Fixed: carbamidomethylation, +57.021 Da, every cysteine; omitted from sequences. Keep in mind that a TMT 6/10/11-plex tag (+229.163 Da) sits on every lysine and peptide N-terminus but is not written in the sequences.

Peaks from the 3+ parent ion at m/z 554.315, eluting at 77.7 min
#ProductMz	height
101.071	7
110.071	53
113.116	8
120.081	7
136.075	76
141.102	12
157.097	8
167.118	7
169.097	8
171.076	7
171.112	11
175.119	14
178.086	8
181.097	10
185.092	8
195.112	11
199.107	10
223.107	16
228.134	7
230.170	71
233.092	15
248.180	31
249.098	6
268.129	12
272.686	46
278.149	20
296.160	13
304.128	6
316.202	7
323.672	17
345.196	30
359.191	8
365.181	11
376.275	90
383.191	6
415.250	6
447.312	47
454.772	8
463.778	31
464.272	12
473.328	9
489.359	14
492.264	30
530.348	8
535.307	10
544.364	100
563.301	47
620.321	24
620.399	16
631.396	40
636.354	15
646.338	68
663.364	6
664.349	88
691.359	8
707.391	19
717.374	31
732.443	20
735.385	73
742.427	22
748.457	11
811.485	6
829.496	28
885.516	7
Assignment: DFATAPPTSPAK
How sure: 99%
Molecular formula: C70[13C]8H123N15[15N]2O22 | Calculated monoisotopic mass: 1659.9238 Da | Organism: Mus musculus | Observed mass: 1659.923 Da | Residues the ladder does not order: none
What each peak is: [(120.081, "immonium F"), (141.102, "internal-AP-CO"), (157.097, "internal-SP-CO"), (167.118, "internal-PP-CO"), (169.097, "internal-AP"), (171.112, "internal-PT-CO"), (181.097, "internal-PT-H2O"), (185.092, "internal-SP"), (195.112, "internal-PP"), (199.107, "internal-PT"), (230.170, "whole tag"), (272.686, "y3 2+"), (278.149, "internal-PPT-H2O"), (296.160, "internal-PPT"), (316.202, "y4 2+"), (345.196, "b1"), (376.275, "y1"), (383.191, "internal-PPTS"), (415.250, "y6 2+"), (447.312, "y2"), (454.772, "y7-H2O 2+"), (463.778, "y7 2+"), (464.272, "a2"), (492.264, "b2"), (535.307, "a3"), (544.364, "y3"), (563.301, "b3"), (631.396, "y4"), (636.354, "a4"), (646.338, "b4-H2O"), (664.349, "b4"), (707.391, "a5"), (717.374, "b5-H2O"), (732.443, "y5"), (735.385, "b5"), (811.485, "y6-H2O"), (829.496, "y6")]

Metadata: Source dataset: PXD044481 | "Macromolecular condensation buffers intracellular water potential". The sample material stems from Mus musculus. Sample details: material: primary lung fibroblasts; tmt channels: control, hypoosmotic, hyperosmotic, low temperature, high temperature (duplicates) mixed in one run. Peptides were generated by digestion with trypsin. Instrument: Q Exactive (fragmentation by HCD).